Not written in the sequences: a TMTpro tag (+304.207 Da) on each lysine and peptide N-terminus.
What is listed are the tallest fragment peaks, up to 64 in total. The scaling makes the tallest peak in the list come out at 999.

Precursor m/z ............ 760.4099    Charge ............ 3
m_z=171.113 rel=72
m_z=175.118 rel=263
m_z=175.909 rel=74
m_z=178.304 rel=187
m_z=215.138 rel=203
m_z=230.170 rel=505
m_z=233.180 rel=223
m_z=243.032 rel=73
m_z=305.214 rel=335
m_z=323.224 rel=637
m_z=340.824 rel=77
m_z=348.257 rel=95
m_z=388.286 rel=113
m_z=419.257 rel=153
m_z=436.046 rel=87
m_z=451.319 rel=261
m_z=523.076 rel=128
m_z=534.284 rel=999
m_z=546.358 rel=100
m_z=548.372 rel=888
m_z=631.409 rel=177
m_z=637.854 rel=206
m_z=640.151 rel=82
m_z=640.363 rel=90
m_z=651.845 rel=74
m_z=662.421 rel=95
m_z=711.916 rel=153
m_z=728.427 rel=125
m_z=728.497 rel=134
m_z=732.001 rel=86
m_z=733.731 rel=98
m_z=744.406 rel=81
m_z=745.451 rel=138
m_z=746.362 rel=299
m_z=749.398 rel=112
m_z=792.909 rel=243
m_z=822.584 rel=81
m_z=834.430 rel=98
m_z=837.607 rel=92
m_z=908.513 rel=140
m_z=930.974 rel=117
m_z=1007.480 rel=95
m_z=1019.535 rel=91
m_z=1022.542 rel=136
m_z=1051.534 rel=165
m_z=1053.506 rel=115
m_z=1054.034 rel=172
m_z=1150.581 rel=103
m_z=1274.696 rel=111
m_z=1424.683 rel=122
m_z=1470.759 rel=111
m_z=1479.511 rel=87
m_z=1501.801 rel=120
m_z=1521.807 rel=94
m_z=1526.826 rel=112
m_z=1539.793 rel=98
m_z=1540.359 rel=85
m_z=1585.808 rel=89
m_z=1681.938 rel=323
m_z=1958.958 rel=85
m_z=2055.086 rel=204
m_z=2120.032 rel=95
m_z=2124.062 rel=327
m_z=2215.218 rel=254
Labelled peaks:
y1 +K	451.319
y2 +P	548.372
b1 +N	419.257
b2 +D	534.284
b4 +PD	746.362
b7 +KEY	1470.759
b8++ +N	792.909
y3-CH4SO	631.409
y4-CH4SO	745.451
y5-CH4SO	908.513
y9-CH4SO	1681.938
internal PDKEYN	1051.534
intact tag	305.214
Best hit: NDPDKEYNM(+15.99)PK (confidence 99%)
Modifications: oxidation on M9; Precursor error: -0.3 ppm; Matched intensity: 37%; Bond coverage: 7 of 10; Neutral mass: 2278.208 Da; Order not fixed by the main ion series: P3-D4, K5-Y7

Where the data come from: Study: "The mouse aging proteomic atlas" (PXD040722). The sample comes from Mus musculus. Proteins were proteolysed with trypsin. Recorded on Orbitrap Fusion Lumos.